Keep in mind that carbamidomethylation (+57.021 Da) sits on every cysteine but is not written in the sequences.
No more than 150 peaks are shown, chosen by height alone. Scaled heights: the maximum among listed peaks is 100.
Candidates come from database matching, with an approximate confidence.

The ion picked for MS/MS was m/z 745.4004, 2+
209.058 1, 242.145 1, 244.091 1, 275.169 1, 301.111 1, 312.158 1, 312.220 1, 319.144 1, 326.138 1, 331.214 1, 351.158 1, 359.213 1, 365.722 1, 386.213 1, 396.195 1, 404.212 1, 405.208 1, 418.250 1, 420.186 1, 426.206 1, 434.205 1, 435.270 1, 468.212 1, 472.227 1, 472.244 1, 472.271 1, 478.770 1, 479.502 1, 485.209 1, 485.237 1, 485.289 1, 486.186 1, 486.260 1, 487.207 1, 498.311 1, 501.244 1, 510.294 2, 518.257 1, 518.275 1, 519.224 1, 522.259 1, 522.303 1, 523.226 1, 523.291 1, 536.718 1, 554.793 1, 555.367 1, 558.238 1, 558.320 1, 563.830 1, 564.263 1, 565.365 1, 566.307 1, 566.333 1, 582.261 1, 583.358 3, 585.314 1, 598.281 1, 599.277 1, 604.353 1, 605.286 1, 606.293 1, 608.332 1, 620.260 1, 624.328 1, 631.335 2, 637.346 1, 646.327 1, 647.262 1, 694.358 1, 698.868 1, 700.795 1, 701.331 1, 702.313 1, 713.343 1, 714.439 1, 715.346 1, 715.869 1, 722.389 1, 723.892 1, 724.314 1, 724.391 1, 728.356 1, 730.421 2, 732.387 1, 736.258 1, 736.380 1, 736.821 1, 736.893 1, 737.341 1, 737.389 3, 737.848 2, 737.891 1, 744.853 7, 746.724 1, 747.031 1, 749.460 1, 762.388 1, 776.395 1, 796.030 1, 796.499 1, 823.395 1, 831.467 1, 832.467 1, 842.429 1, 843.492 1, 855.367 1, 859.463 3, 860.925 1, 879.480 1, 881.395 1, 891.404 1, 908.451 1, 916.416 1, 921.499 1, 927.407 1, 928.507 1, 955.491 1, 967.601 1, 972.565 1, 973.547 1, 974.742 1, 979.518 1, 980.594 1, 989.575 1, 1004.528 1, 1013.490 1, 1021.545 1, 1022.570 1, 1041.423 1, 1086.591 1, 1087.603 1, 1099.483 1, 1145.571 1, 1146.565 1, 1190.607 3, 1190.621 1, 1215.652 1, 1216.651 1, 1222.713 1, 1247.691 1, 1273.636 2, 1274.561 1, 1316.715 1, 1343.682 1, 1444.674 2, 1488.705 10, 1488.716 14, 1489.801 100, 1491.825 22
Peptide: RVDLVFEINEGAK
Confidence: 90%
Theoretical neutral mass: 1488.7936 Da | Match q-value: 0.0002 | Protein: Outer membrane protein assembly factor BamA (bamA, A0A0H3C9L0) | Residues: 177-189 | Taxon: Caulobacter vibrioides | Precursor neutral mass: 1488.786 Da | Stretches of unproven order: R1-V5, G11-A12
Peak labels:
275.169  y3
365.722  b6(2+)
404.212  y4
518.257  y5
566.333  b5-17
583.358  b5
608.332  b10(2+)
631.335  y6
730.421  b6
736.893  precursor-17(2+)
831.467  a7
832.467  a7+i
842.429  b7-17
859.463  b7
972.565  b8
1086.591  b9
1087.603  b9+i
1215.652  b10
1216.651  b10+i
1343.682  b12
1489.801  precursor

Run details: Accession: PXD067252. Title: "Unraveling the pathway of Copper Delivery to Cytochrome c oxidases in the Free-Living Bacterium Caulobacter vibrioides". The sample material stems from Caulobacter vibrioides NA1000. Experimental condition: strain: NA1000; material: whole cells. enzyme=trypsin. For these measurements the instrument was timsTOF Pro.